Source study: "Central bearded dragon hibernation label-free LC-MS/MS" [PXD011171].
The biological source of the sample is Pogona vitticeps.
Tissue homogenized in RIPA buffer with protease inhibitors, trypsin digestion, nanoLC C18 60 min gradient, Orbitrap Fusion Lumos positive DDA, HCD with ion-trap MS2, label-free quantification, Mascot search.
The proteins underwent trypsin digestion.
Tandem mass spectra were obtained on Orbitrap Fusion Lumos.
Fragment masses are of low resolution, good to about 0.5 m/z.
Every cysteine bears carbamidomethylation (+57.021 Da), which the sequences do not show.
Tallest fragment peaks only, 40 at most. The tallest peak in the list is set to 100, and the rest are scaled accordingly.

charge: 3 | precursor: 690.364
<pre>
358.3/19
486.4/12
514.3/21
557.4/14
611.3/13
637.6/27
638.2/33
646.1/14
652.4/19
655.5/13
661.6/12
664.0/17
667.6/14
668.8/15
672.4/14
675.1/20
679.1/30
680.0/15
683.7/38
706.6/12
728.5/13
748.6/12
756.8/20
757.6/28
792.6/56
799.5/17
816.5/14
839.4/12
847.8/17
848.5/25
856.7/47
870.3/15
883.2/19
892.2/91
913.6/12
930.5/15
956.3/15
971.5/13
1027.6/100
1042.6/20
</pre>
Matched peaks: [(816.5, "y7"), (930.5, "y8"), (1027.6, "y9"), (664.0, "y12^2"), (728.5, "y13^2"), (756.8, "y14^2"), (792.6, "y15^2"), (856.7, "y16^2"), (892.2, "y17^2"), (956.3, "y18^2"), (358.3, "b4"), (486.4, "b5"), (557.4, "b6"), (1042.6, "b11"), (706.6, "b15^2"), (799.5, "y7-17"), (913.6, "y8-17"), (514.3, "y9^2 or b16^3")]
Proposed peptide: SAKAQAGEGNKPNSAQLELR
Confidence: very high, 99%
Calculated monoisotopic mass: 2068.0661 Da
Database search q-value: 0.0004
Source protein: Pyridoxal kinase (PDXK, A0ABM5FY06)